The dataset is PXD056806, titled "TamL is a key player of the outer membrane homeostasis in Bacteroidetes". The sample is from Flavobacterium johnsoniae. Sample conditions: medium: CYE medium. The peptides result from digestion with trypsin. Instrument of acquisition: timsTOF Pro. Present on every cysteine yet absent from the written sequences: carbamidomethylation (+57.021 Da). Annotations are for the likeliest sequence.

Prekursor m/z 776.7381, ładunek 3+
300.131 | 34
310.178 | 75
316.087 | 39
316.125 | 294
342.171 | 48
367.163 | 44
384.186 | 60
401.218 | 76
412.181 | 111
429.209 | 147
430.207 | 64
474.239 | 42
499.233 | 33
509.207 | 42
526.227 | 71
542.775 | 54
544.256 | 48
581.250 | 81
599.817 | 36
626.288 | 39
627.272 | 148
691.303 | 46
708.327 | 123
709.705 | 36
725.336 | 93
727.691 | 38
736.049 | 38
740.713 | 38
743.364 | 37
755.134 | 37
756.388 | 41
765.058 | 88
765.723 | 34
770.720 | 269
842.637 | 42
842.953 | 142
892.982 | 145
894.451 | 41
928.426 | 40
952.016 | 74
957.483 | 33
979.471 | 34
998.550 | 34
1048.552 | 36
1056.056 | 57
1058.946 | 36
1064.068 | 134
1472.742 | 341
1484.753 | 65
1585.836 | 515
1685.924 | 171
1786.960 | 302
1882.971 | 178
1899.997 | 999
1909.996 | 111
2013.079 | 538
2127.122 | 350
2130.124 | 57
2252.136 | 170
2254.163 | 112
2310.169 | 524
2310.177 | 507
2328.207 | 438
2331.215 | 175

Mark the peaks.
y2	310.178
y8	928.426
y9^2	542.775
y12	1472.742
y13	1585.836
y14^2	842.953
y16	1899.997
y17	2013.079
y18	2127.122
y18^2	1064.068
b3	316.125
b4	429.209
b7	743.364
b16^2	892.982
y16-NH3	1882.971
b4-NH3	412.181
b5-NH3	526.227
b6-H2O	626.288
b6-NH3	627.272
parent	2328.207

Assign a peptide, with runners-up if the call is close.
SNNLNTVIFQIRPTADAYYK
Confidence: near certain

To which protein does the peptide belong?
Uncharacterized lipoprotein YddW, UPF0748 family (SAMN05444388_102369, A0A1M5J3A6), residues 64 to 83; the same sequence is also encoded elsewhere (other genes: 1).